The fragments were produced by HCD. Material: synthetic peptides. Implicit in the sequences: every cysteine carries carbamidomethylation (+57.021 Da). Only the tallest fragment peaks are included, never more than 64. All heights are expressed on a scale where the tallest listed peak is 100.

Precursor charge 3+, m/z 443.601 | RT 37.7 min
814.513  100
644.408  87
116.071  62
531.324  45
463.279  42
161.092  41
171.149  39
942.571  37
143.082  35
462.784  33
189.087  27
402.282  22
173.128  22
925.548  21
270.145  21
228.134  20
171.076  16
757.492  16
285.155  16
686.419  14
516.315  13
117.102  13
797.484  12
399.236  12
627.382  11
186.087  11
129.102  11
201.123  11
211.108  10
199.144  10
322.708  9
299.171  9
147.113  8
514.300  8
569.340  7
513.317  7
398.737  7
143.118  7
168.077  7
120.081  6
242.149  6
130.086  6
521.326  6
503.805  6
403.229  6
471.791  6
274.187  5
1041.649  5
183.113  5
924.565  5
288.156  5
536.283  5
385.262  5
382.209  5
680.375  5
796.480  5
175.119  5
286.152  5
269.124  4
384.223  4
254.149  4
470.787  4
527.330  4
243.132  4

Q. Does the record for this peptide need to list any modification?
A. No, none to report.

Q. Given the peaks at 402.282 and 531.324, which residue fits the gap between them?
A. The step is 129.042; glutamate (E) has residue mass 129.043 and matches it.

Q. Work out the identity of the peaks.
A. 129.102 is y1-H2O; 130.086 is y1-NH3; 147.113 is y1; 161.092 is a2; 171.076 is b2-H2O; 171.149 is int VV-CO; 173.128 is int TV-CO; 183.113 is int TV-H2O; 186.087 is int QG; 189.087 is b2; 199.144 is int VV; 201.123 is int TV; 228.134 is int VQ; 243.132 is int IE; 270.145 is b3-H2O; 285.155 is int VQG; 286.152 is int ER; 288.156 is b3; 299.171 is int QGI; 322.708 is y5^2; 384.223 is int VVQG; 399.236 is int IER; 402.282 is y3; 462.784 is y8-H2O^2; 463.279 is y8-NH3^2; 471.791 is y8^2; 513.317 is y4-H2O; 514.300 is y4-NH3; 521.326 is y9^2; 531.324 is y4; 627.382 is y5-NH3; 644.408 is y5; 757.492 is y6; 797.484 is y7-NH3; 814.513 is y7; 924.565 is y8-H2O; 925.548 is y8-NH3; 942.571 is y8; 1041.649 is y9

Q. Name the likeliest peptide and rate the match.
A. STVVQGIIERVK
Conf.: 99%
Could also be: none in contention

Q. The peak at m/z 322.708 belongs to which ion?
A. The signal at m/z 322.708 corresponds to y5^2, namely the last 5 residues (IERVK), charge 2+.

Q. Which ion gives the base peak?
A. Peak m/z 814.513 -> y7: the last 7 residues (GIIERVK), charge 1+.

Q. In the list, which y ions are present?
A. y1, y3, y4, y5, y6, y7, y8 and y9.

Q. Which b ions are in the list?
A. b2 and b3.